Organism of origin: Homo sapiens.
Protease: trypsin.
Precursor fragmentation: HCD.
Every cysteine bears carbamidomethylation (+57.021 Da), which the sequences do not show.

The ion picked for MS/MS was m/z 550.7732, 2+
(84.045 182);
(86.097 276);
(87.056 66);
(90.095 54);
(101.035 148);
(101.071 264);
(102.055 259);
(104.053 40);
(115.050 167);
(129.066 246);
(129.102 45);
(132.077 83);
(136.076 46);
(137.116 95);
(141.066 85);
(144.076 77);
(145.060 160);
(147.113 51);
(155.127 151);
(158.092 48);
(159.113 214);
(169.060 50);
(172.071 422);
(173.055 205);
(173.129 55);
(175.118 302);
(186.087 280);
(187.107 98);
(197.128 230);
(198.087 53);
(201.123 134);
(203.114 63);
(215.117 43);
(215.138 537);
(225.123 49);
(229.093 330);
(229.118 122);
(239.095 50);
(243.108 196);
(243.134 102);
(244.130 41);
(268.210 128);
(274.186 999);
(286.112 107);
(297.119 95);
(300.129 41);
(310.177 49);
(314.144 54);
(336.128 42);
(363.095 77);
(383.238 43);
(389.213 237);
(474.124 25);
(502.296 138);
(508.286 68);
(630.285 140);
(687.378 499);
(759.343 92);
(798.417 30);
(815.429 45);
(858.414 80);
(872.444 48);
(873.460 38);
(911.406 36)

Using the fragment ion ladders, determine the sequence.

The precursor has m/z 550.7732 and charge 2+, which gives a neutral mass of 1099.532 Da.

Series: y; read from: C-terminus; start: water plus a proton (19.018):
y1 175.118: +156.100 = R
y2 274.186: +99.068 = V
y3 389.213: +115.027 = D
y4 502.296: +113.083 = L/I
y6 687.378: +185.082 = a gap consistent with A + N, or G + Q
y7 815.429: +128.051 = Q
What remains between the final y ion and the whole peptide (MH+)? 285.11 = residues left unassigned

b series, read from the N-terminus, starting from a proton (1.007):
b1 101.035: +100.028 = G with the terminal +43.01
b2 172.071: +71.036 = A
b3 229.093: +57.022 = G
b4 286.112: +57.019 = G

Putting the steps together: (carb)-GAGGQ{185.082}LDVR. This is not a full sequence. Any L could be I.

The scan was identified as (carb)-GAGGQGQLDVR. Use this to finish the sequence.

- GQ: calculated 185.080, observed 185.082
Calculated mass 1099.537 Da; observed 1099.532 Da.

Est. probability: 99%
What each peak is:
ion	m/z
Q-NH3 immonium	84.045
L/I immonium	86.097
int(GG-CO)	87.056
b1	101.035
Q immonium	101.071
int(GG)	115.050
int(AG)	129.066
a2	144.076
y1-NH3	158.092
b2	172.071
y1	175.118
int(GQ)	186.087
int(LD-CO)	201.123
b3	229.093
int(LD)	229.118
int(GGQ)	243.108
y2	274.186
b4	286.112
int(GGQG)	300.129
int(QGQ)	314.144
y3	389.213
y4	502.296
y6	687.378
y7-NH3	798.417
y7	815.429